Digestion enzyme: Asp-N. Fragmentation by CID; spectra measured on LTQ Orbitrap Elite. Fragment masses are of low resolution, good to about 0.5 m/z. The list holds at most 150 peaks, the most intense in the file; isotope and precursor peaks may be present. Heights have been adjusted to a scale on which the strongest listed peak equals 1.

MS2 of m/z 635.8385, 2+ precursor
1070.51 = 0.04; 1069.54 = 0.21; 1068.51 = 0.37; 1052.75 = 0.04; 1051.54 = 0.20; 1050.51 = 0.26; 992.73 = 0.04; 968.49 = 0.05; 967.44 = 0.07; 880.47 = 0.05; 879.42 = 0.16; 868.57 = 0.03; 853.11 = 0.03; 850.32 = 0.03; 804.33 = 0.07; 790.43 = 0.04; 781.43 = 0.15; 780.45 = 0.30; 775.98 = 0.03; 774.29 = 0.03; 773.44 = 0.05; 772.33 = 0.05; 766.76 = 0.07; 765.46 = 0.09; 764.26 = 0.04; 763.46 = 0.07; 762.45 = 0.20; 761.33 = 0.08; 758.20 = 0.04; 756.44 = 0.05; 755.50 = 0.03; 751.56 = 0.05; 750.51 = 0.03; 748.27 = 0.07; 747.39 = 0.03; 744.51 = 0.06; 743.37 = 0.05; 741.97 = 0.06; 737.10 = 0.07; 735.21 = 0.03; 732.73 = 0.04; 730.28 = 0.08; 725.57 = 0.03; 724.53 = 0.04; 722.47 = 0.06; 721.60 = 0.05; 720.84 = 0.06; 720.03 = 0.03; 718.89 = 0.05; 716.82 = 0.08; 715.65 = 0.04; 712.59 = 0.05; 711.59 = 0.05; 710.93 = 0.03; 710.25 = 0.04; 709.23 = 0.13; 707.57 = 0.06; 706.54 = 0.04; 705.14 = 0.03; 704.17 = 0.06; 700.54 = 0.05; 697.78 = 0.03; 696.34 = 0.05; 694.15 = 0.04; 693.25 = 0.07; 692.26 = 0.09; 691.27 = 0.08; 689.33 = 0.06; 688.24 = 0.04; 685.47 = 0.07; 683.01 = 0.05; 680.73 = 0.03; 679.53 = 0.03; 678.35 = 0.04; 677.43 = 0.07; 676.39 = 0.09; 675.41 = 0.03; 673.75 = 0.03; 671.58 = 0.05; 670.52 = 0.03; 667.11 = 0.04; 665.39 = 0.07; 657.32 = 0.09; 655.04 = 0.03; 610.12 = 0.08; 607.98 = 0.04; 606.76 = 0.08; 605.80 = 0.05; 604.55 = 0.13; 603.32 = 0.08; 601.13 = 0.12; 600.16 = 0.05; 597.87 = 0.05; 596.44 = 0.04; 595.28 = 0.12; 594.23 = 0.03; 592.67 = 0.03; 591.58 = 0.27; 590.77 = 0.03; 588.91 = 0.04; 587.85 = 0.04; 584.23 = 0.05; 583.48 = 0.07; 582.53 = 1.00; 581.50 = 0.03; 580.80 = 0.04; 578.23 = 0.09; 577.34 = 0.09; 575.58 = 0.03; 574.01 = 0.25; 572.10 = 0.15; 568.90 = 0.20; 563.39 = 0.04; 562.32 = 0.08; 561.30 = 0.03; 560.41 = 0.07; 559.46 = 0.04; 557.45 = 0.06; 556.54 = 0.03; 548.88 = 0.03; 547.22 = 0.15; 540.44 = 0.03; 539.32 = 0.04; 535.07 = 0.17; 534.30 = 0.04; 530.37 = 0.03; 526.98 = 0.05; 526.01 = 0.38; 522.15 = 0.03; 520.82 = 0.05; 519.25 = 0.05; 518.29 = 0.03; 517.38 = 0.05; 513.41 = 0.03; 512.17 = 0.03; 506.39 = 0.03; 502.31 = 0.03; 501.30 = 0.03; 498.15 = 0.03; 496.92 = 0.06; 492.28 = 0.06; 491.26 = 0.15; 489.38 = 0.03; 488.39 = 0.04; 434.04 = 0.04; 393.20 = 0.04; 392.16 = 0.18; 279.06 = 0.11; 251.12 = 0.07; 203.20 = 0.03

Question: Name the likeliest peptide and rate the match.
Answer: DYLVANKYTIA, 99%

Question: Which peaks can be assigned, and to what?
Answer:
mz,ion
203.20,y2
595.28,y5
709.23,y6
780.45,y7
879.42,y8
279.06,b2
392.16,b3
491.26,b4
562.32,b5
676.39,b6
804.33,b7
967.44,b8
1068.51,b9
577.34,y5-H2O
692.26,y6-NH3
762.45,y7-H2O
1050.51,b9-H2O
526.01,b9-H2O++
582.53,b10-H2O++
251.12,a2
393.20,b3 isotope
492.28,b4 isotope
596.44,y5 isotope
710.25,y6 isotope
781.43,y7 isotope
880.47,y8 isotope
968.49,b8 isotope
1051.54,b9-H2O isotope
1069.54,b9 isotope

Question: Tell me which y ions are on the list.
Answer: y2, y5, y6, y7 and y8.

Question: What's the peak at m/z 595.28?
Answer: The ion observed at m/z 595.28 is y5. It represents the last 5 residues (KYTIA), charge 1+.